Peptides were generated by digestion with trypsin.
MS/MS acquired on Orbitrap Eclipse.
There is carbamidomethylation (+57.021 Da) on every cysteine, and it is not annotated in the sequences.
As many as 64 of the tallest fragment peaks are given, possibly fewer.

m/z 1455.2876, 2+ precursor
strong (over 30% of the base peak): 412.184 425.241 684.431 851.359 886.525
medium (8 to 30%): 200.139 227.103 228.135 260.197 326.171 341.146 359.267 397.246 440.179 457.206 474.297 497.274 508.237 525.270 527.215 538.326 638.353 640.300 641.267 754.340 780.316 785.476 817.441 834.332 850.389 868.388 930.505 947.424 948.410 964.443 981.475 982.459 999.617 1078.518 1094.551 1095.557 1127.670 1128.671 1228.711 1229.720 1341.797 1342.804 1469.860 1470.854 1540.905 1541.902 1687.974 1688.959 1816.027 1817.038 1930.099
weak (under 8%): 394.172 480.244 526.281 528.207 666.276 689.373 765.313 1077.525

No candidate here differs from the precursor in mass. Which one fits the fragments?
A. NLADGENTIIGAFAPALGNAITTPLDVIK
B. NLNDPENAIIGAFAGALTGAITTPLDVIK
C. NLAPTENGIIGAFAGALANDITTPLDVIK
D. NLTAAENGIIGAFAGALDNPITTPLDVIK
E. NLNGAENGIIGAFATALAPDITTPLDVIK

The answer is B. b and y ions with a match: 8 for A, 19 for B, 9 for C, 8 for D and 8 for E.

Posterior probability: 99%
Fragment assignments: {"200.14": "a2+", "227.10": "internal PE", "228.14": "b2+", "260.20": "y2+", "326.17": "internal PLD", "341.15": "internal PEN", "359.27": "y3+", "412.18": "internal PENA", "425.24": "internal PLDV", "440.18": "b4-NH3+", "457.21": "b4+", "474.30": "y4+", "525.27": "internal PENAI", "538.33": "internal PLDVI", "638.35": "internal PENAII", "666.28": "b6-NH3+", "684.43": "y6+", "780.32": "b7-NH3+", "785.48": "y7+", "851.36": "b8-NH3+", "868.39": "b8+", "886.53": "y8+", "964.44": "b9-NH3+", "981.48": "b9+", "999.62": "y9+", "1077.53": "b10-NH3+", "1094.55": "b10+", "1095.56": "b10+ isotope", "1127.67": "y11+", "1128.67": "y11+ isotope", "1228.71": "y12+", "1229.72": "y12+ isotope", "1341.80": "y13+", "1342.80": "y13+ isotope", "1469.86": "y15+", "1540.91": "y16+", "1687.97": "y17+", "1816.03": "y19+", "1817.04": "y19+ isotope"}